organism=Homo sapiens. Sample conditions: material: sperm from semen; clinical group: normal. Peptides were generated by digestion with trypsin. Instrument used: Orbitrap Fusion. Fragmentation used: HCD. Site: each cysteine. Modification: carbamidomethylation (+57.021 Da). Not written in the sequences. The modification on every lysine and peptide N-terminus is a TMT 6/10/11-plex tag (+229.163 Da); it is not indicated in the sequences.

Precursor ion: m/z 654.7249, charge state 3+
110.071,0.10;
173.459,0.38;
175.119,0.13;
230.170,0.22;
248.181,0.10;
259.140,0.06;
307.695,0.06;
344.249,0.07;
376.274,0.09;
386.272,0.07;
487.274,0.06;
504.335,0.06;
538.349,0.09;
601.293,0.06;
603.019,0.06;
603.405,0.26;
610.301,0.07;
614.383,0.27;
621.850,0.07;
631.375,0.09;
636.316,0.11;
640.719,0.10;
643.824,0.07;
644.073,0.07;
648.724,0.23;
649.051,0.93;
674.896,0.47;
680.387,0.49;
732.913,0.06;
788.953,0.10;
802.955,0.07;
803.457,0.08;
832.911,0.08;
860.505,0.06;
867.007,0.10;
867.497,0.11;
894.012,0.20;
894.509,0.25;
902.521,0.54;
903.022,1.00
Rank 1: RLN[+0.9840]SGEKDVQK, probability 0.99
PTMs: deamidation on N3 | Precursor mass error: +0.7 ppm | Intensity explained: 46% | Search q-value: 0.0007 | Precursor neutral mass: 1961.153 Da
Fragment annotation: 230.170 -> whole tag, 307.695 -> b3^2, 376.274 -> y1, 386.272 -> b1, 504.335 -> y2, 538.349 -> y5^2, 603.405 -> y3, 614.383 -> b3, 631.375 -> y7^2, 648.724 -> precursor-H2O^3, 649.051 -> precursor-NH3^3, 674.896 -> y8^2, 680.387 -> b8^2, 788.953 -> y10^2